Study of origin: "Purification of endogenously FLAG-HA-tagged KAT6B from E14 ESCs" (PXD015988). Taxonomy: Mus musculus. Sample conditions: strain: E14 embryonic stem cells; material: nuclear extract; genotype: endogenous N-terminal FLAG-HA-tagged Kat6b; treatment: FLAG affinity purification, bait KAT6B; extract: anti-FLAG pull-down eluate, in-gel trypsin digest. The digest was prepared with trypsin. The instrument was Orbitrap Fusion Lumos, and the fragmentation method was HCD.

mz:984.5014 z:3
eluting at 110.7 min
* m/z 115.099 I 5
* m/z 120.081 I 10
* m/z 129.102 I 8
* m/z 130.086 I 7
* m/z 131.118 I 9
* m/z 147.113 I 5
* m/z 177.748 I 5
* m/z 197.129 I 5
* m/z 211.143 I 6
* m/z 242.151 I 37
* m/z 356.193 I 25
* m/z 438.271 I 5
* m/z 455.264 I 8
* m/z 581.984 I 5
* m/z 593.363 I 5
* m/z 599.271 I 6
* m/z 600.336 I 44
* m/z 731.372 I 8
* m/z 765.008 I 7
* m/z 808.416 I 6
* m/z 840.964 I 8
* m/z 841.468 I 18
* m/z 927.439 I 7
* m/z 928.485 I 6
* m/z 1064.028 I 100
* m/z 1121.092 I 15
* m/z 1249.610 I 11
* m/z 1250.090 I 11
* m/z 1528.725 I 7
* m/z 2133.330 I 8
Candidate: LQNVEQLPPDEIKELC(cam)QSVMPAGIDK (probable, 90%)
Mods: carbamidomethylation on C16
Calculated monoisotopic mass: 2950.4780 Da
Mass error: +1.5 ppm
Intensity explained: 62%
Bond coverage: 7 of 25
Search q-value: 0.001
Observed mass: 2950.482 Da
Fragment ions: 129.102 [y1-H2O+]; 130.086 [y1-NH3+]; 147.113 [y1+]; 211.143 [int LP]; 242.151 [b2+]; 356.193 [b3+]; 455.264 [b4+]; 600.336 [y6+]; 731.372 [y7+]; 808.416 [b7-NH3+]; 1064.028 [y19++]